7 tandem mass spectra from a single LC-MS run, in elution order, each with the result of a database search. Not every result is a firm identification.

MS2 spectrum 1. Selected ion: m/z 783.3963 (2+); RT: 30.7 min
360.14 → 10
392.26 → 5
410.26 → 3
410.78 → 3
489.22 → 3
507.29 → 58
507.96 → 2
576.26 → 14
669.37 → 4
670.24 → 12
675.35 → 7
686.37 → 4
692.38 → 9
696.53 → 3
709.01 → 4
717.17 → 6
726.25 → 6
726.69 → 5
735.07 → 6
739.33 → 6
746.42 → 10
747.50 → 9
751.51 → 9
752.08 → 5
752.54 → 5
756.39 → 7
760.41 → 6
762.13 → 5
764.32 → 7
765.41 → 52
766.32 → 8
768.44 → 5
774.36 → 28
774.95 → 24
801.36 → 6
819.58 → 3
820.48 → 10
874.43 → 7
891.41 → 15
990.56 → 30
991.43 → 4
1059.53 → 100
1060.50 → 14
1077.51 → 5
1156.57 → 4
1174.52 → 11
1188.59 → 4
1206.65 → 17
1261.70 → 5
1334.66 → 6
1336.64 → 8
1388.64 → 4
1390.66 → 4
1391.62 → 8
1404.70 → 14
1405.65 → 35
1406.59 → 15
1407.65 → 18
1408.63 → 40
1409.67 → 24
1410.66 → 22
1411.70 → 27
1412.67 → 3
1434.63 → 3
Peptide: [TMTpro]-SDGQQAVSEQGR (0.99)
Matched intensity: 43%
Measured neutral mass: 1564.778 Da
Assignments:
360.14 → 10 y3
392.26 → 5 b1
410.26 → 3 ?
410.78 → 3 ?
489.22 → 3 ?
507.29 → 58 b2
507.96 → 2 ?
576.26 → 14 y5
669.37 → 4 ?
670.24 → 12 ?
675.35 → 7 ?
686.37 → 4 ?
692.38 → 9 b4
696.53 → 3 ?
709.01 → 4 ?
717.17 → 6 ?
726.25 → 6 ?
726.69 → 5 ?
735.07 → 6 ?
739.33 → 6 ?
746.42 → 10 y7
747.50 → 9 ?
751.51 → 9 ?
752.08 → 5 ?
752.54 → 5 ?
756.39 → 7 ?
760.41 → 6 ?
762.13 → 5 ?
764.32 → 7 ?
765.41 → 52 ?
766.32 → 8 ?
768.44 → 5 ?
774.36 → 28 p-H2O 2+
774.95 → 24 ?
801.36 → 6 ?
819.58 → 3 ?
820.48 → 10 b5
874.43 → 7 ?
891.41 → 15 b6
990.56 → 30 b7
991.43 → 4 b7 isotope
1059.53 → 100 y10
1060.50 → 14 ?
1077.51 → 5 b8
1156.57 → 4 y11-H2O
1174.52 → 11 y11
1188.59 → 4 b9-H2O
1206.65 → 17 b9
1261.70 → 5 ?
1334.66 → 6 b10
1336.64 → 8 ?
1388.64 → 4 ?
1390.66 → 4 ?
1391.62 → 8 b11
1404.70 → 14 ?
1405.65 → 35 ?
1406.59 → 15 ?
1407.65 → 18 ?
1408.63 → 40 ?
1409.67 → 24 ?
1410.66 → 22 ?
1411.70 → 27 ?
1412.67 → 3 ?
1434.63 → 3 ?

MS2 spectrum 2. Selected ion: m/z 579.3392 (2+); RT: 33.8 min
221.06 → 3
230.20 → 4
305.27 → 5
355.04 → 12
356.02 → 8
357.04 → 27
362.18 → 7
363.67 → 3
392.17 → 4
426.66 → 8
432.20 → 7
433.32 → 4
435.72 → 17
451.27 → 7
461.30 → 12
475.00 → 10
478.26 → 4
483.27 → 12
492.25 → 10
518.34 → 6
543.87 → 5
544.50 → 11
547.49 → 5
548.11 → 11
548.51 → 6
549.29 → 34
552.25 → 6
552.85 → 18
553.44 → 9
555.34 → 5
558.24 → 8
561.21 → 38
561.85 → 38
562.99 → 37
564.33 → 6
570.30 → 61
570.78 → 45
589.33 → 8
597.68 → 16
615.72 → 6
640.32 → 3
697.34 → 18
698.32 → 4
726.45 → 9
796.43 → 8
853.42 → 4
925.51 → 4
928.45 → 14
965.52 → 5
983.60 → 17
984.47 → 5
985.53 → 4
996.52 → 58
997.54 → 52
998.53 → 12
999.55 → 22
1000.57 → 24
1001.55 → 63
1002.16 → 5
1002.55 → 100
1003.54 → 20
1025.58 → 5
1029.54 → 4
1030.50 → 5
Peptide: [TMTpro]-GVGAHGSIR (0.99)
Matched intensity: 20%
Measured neutral mass: 1156.664 Da
Assignments:
221.06 → 3 ?
230.20 → 4 ?
305.27 → 5 ?
355.04 → 12 ?
356.02 → 8 ?
357.04 → 27 ?
362.18 → 7 b1
363.67 → 3 ?
392.17 → 4 ?
426.66 → 8 ?
432.20 → 7 y4
433.32 → 4 ?
435.72 → 17 b7 2+
451.27 → 7 ?
461.30 → 12 b2
475.00 → 10 ?
478.26 → 4 ?
483.27 → 12 ?
492.25 → 10 b8 2+
518.34 → 6 b3
543.87 → 5 ?
544.50 → 11 ?
547.49 → 5 ?
548.11 → 11 ?
548.51 → 6 ?
549.29 → 34 ?
552.25 → 6 y5-NH3
552.85 → 18 ?
553.44 → 9 ?
555.34 → 5 ?
558.24 → 8 ?
561.21 → 38 ?
561.85 → 38 ?
562.99 → 37 ?
564.33 → 6 ?
570.30 → 61 p-H2O 2+
570.78 → 45 ?
589.33 → 8 b4
597.68 → 16 ?
615.72 → 6 ?
640.32 → 3 y6
697.34 → 18 y7
698.32 → 4 y7 isotope
726.45 → 9 b5
796.43 → 8 y8
853.42 → 4 ?
925.51 → 4 ?
928.45 → 14 ?
965.52 → 5 b8-H2O
983.60 → 17 b8
984.47 → 5 b8 isotope
985.53 → 4 ?
996.52 → 58 ?
997.54 → 52 ?
998.53 → 12 ?
999.55 → 22 ?
1000.57 → 24 ?
1001.55 → 63 ?
1002.16 → 5 ?
1002.55 → 100 ?
1003.54 → 20 ?
1025.58 → 5 ?
1029.54 → 4 ?
1030.50 → 5 ?

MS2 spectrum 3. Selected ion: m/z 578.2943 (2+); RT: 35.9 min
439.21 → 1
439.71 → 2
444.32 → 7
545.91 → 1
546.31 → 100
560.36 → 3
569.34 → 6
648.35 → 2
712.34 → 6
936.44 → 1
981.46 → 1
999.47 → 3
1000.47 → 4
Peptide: [TMTpro]-M[Oxidation]MEPATR (0.50); else [TMTpro]-MM[Oxidation]EPATR (0.40)
Measured neutral mass: 1154.574 Da
Assignments, taking the likeliest candidate:
439.21 → 1 ?
439.71 → 2 ?
444.32 → 7 y4
545.91 → 1 ?
546.31 → 100 ?
560.36 → 3 ?
569.34 → 6 p-H2O 2+
648.35 → 2 ?
712.34 → 6 b3
936.44 → 1 ?
981.46 → 1 b6
999.47 → 3 ?
1000.47 → 4 ?

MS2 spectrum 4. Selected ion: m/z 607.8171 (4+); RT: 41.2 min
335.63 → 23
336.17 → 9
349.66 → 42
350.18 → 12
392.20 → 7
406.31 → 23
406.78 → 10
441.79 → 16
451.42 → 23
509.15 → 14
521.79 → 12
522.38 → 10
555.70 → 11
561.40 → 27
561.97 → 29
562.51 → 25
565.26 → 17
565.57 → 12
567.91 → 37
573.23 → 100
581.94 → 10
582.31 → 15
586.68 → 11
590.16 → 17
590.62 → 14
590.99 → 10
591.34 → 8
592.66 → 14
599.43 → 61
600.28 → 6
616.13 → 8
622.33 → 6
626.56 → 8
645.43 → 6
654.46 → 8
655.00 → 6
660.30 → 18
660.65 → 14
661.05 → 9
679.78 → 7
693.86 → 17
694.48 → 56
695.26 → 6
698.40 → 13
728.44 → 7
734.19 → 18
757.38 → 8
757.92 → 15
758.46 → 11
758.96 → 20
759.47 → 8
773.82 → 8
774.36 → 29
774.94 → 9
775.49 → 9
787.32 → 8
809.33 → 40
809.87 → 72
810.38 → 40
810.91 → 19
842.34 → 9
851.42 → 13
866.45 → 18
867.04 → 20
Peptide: [TMTpro]-QQHIAC[Carbamidomethyl]PSC[Carbamidomethyl]GTYNK[TMTpro]R (0.99)
Matched intensity: 20%
Measured neutral mass: 2427.239 Da
Assignments:
335.63 → 23 ?
336.17 → 9 ?
349.66 → 42 b3 2+
350.18 → 12 ?
392.20 → 7 ?
406.31 → 23 b4 2+
406.78 → 10 ?
441.79 → 16 b5 2+
451.42 → 23 ?
509.15 → 14 ?
521.79 → 12 b6 2+ or y6 2+
522.38 → 10 ?
555.70 → 11 ?
561.40 → 27 b2 or b7-H2O 2+
561.97 → 29 ?
562.51 → 25 ?
565.26 → 17 ?
565.57 → 12 ?
567.91 → 37 ?
573.23 → 100 ?
581.94 → 10 ?
582.31 → 15 ?
586.68 → 11 ?
590.16 → 17 ?
590.62 → 14 ?
590.99 → 10 ?
591.34 → 8 ?
592.66 → 14 ?
599.43 → 61 ?
600.28 → 6 ?
616.13 → 8 ?
622.33 → 6 ?
626.56 → 8 ?
645.43 → 6 y8 2+
654.46 → 8 ?
655.00 → 6 ?
660.30 → 18 ?
660.65 → 14 ?
661.05 → 9 ?
679.78 → 7 ?
693.86 → 17 y9 2+ or b9 2+
694.48 → 56 ?
695.26 → 6 ?
698.40 → 13 b3
728.44 → 7 ?
734.19 → 18 ?
757.38 → 8 ?
757.92 → 15 ?
758.46 → 11 ?
758.96 → 20 ?
759.47 → 8 ?
773.82 → 8 y10 2+
774.36 → 29 ?
774.94 → 9 ?
775.49 → 9 ?
787.32 → 8 ?
809.33 → 40 ?
809.87 → 72 y11 2+
810.38 → 40 ?
810.91 → 19 ?
842.34 → 9 ?
851.42 → 13 ?
866.45 → 18 ?
867.04 → 20 ?

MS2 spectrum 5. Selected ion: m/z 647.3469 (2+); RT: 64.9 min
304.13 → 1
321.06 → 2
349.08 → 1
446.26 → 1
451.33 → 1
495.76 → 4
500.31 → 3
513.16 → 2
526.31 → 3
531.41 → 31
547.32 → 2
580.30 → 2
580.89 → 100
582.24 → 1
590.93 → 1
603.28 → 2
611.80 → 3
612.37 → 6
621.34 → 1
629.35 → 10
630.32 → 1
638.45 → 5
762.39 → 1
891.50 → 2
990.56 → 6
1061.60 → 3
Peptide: [TMTpro]-ALDESAVAVD (0.90)
Matched intensity: 9%
Measured neutral mass: 1292.679 Da
Assignments:
304.13 → 1 y3
321.06 → 2 ?
349.08 → 1 ?
446.26 → 1 ?
451.33 → 1 ?
495.76 → 4 ?
500.31 → 3 ?
513.16 → 2 ?
526.31 → 3 ?
531.41 → 31 ?
547.32 → 2 ?
580.30 → 2 ?
580.89 → 100 ?
582.24 → 1 ?
590.93 → 1 ?
603.28 → 2 ?
611.80 → 3 ?
612.37 → 6 ?
621.34 → 1 ?
629.35 → 10 ?
630.32 → 1 ?
638.45 → 5 p-H2O 2+
762.39 → 1 ?
891.50 → 2 b6
990.56 → 6 b7
1061.60 → 3 b8

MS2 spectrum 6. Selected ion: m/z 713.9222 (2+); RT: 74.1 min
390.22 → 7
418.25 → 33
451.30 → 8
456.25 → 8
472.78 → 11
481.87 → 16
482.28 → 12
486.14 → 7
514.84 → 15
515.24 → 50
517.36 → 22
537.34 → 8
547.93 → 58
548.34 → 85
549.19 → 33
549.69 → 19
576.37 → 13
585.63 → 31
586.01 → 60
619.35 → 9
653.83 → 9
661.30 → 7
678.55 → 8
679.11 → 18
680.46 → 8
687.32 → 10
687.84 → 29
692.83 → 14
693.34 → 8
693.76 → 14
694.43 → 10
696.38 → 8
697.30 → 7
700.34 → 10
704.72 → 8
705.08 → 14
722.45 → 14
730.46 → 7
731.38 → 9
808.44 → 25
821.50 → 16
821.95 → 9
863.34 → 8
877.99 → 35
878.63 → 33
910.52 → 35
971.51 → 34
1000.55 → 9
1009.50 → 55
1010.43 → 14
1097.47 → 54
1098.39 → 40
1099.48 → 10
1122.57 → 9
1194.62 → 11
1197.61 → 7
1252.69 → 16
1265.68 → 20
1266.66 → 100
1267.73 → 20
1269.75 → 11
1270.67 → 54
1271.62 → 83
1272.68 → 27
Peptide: [TMTpro]-LVYQYPALR (0.90)
Matched intensity: 20%
Measured neutral mass: 1425.830 Da
Assignments:
390.22 → 7 a1
418.25 → 33 b1
451.30 → 8 ?
456.25 → 8 y4
472.78 → 11 ?
481.87 → 16 ?
482.28 → 12 ?
486.14 → 7 ?
514.84 → 15 ?
515.24 → 50 ?
517.36 → 22 b2
537.34 → 8 ?
547.93 → 58 ?
548.34 → 85 ?
549.19 → 33 ?
549.69 → 19 ?
576.37 → 13 ?
585.63 → 31 ?
586.01 → 60 ?
619.35 → 9 y5
653.83 → 9 ?
661.30 → 7 ?
678.55 → 8 ?
679.11 → 18 ?
680.46 → 8 b3
687.32 → 10 ?
687.84 → 29 ?
692.83 → 14 ?
693.34 → 8 ?
693.76 → 14 ?
694.43 → 10 ?
696.38 → 8 ?
697.30 → 7 ?
700.34 → 10 ?
704.72 → 8 ?
705.08 → 14 p-H2O 2+
722.45 → 14 ?
730.46 → 7 y6-NH3
731.38 → 9 ?
808.44 → 25 b4
821.50 → 16 ?
821.95 → 9 ?
863.34 → 8 ?
877.99 → 35 ?
878.63 → 33 ?
910.52 → 35 y7
971.51 → 34 b5
1000.55 → 9 ?
1009.50 → 55 y8
1010.43 → 14 y8 isotope
1097.47 → 54 ?
1098.39 → 40 ?
1099.48 → 10 ?
1122.57 → 9 b7-NH3
1194.62 → 11 ?
1197.61 → 7 ?
1252.69 → 16 b8
1265.68 → 20 ?
1266.66 → 100 ?
1267.73 → 20 ?
1269.75 → 11 ?
1270.67 → 54 ?
1271.62 → 83 ?
1272.68 → 27 ?

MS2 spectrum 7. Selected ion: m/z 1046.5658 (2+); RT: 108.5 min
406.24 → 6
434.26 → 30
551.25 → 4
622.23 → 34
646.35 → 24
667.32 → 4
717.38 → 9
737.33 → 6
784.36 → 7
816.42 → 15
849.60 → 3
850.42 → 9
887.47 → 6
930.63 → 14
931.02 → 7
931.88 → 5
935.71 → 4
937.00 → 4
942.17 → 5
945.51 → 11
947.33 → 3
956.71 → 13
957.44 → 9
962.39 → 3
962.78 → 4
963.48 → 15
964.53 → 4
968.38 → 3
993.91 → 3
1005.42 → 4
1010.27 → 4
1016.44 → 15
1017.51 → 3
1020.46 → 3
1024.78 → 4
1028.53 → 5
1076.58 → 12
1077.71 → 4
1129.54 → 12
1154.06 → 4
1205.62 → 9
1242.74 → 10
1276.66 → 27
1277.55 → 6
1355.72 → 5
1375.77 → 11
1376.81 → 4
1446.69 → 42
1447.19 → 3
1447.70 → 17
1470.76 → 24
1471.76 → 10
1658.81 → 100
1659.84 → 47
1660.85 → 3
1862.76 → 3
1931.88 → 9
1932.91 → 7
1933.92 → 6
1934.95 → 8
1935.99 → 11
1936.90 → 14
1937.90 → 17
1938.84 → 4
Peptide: [TMTpro]-EPDAVAEIILDAYAAAR (0.99)
Matched intensity: 70%
Measured neutral mass: 2091.117 Da
Assignments:
406.24 → 6 a1
434.26 → 30 b1
551.25 → 4 y5
622.23 → 34 y6
646.35 → 24 b3
667.32 → 4 ?
717.38 → 9 b4
737.33 → 6 y7
784.36 → 7 ?
816.42 → 15 b5
849.60 → 3 ?
850.42 → 9 y8
887.47 → 6 b6
930.63 → 14 ?
931.02 → 7 ?
931.88 → 5 ?
935.71 → 4 ?
937.00 → 4 ?
942.17 → 5 ?
945.51 → 11 y9-H2O
947.33 → 3 ?
956.71 → 13 ?
957.44 → 9 ?
962.39 → 3 ?
962.78 → 4 ?
963.48 → 15 y9
964.53 → 4 y9 isotope
968.38 → 3 ?
993.91 → 3 ?
1005.42 → 4 ?
1010.27 → 4 ?
1016.44 → 15 b7
1017.51 → 3 b7 isotope
1020.46 → 3 ?
1024.78 → 4 ?
1028.53 → 5 ?
1076.58 → 12 y10
1077.71 → 4 y10 isotope
1129.54 → 12 b8
1154.06 → 4 ?
1205.62 → 9 y11
1242.74 → 10 b9
1276.66 → 27 y12
1277.55 → 6 y12 isotope
1355.72 → 5 b10
1375.77 → 11 y13
1376.81 → 4 y13 isotope
1446.69 → 42 y14
1447.19 → 3 ?
1447.70 → 17 ?
1470.76 → 24 b11
1471.76 → 10 b11 isotope
1658.81 → 100 y16
1659.84 → 47 y16 isotope
1660.85 → 3 ?
1862.76 → 3 ?
1931.88 → 9 ?
1932.91 → 7 ?
1933.92 → 6 ?
1934.95 → 8 ?
1935.99 → 11 ?
1936.90 → 14 ?
1937.90 → 17 ?
1938.84 → 4 ?

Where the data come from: The sample was obtained from Streptomyces formicae. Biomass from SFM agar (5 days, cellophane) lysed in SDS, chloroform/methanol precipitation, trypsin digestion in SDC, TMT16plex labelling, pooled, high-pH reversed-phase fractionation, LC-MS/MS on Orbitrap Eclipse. The sample: material: whole-cell biomass; medium: SFM agar; time: 5 days growth. The digesting enzyme was trypsin. Instrument: Orbitrap Eclipse; fragmentation: CID. Fragment masses are of low resolution, good to about 0.5 m/z.